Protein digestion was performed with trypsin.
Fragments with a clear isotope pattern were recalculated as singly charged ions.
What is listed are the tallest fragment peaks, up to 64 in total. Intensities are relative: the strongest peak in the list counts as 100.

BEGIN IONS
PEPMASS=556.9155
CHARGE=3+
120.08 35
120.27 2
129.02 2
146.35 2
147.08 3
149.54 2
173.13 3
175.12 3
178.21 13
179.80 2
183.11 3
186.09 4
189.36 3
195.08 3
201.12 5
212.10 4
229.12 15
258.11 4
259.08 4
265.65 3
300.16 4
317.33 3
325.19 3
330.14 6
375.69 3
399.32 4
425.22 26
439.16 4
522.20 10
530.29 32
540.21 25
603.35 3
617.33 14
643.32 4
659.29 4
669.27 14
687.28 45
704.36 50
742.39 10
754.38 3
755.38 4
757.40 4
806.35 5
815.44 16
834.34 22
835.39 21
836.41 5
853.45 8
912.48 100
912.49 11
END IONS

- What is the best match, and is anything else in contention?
  DAHDTFFMSSPNATK - firm, 99%

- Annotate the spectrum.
  y5 = 530.29, y5++ = 265.65, y6 = 617.33, y7 = 704.36, y8 = 835.39, b4 = 439.16, b5 = 540.21, b6 = 687.28, b7 = 834.34, y6-H2O++ = 300.16, b5-H2O = 522.20, b6-H2O = 669.27, a7 = 806.35, NA internal = 186.09, PN internal = 212.10, immonium F = 120.08

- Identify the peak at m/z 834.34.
  What appears at m/z 834.34 is b7, namely the first 7 residues (DAHDTFF), charge 1+.